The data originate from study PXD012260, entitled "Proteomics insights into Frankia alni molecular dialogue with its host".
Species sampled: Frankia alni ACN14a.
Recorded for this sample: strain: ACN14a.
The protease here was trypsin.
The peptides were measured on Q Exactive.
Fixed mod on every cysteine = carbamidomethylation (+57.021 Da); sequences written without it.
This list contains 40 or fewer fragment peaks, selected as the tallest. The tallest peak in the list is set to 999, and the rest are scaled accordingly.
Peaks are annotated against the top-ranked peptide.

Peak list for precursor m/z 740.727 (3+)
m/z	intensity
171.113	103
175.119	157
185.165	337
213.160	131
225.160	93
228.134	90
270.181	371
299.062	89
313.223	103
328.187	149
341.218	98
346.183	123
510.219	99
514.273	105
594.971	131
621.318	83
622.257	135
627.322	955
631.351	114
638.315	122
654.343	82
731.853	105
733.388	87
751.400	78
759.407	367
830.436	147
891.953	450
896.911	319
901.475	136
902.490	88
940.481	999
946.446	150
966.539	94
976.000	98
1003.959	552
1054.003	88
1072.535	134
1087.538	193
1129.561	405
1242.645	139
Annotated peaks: 175.119 = y1 +R, 346.183 = y4 +GGG, 631.351 = y7 +TAI, 759.407 = y9 +GA, 1072.535 = y12 +PTD, 1129.561 = y13 +G, 1242.645 = y14 +I, 891.953 = y19++, 940.481 = y20++ +P, 976.000 = y21++ +A, 171.113 = b2 +LG, 270.181 = b3 +V, 341.218 = b4 +A, 313.223 = a4, 228.134 = int GVA, 510.219 = int PPEAD, 638.315 = int PPEADK, 654.343 = int PEADKI
Match: LGVAPPEADKIGPTDGATAIGGGR
Estimated probability: 90%
Mods: none
Molecular formula: C95H158N28O33
Matched intensity: 49%
Bonds covered: 11 of 23
From protein: Penicillin-binding transpeptidase (Partial match) (FRAAL1281, Q0RR79)
Location: 731-754
Order not fixed by the main ion series: L1-G2, P6-K10, P13-D15, G16-A17, T18-I20